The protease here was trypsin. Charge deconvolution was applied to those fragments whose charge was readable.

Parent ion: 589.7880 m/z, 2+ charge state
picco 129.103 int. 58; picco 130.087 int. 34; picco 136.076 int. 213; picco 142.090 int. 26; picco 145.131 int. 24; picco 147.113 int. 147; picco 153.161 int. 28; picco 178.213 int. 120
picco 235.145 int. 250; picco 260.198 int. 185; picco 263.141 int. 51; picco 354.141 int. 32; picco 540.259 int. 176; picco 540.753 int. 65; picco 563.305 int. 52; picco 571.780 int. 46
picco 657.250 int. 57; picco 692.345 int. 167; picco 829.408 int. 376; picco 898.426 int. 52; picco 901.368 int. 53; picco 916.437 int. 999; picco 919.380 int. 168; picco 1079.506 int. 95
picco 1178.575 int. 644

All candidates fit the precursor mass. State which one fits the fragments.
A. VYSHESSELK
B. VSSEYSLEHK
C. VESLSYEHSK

A, which is VYSHESSELK.

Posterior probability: 99%
Identified fragments: {"y1": 147.113, "y2": 260.198, "y5": 563.305, "y6": 692.345, "y7": 829.408, "y8": 916.437, "y9": 1079.506, "y9++": 540.259, "b2": 263.141, "b8": 919.380, "y1-H2O": 129.103, "y1-NH3": 130.087, "y8-H2O": 898.426, "b8-H2O": 901.368, "a2": 235.145, "precursor": 1178.575, "int(SHE)": 354.141, "immonium Y": 136.076}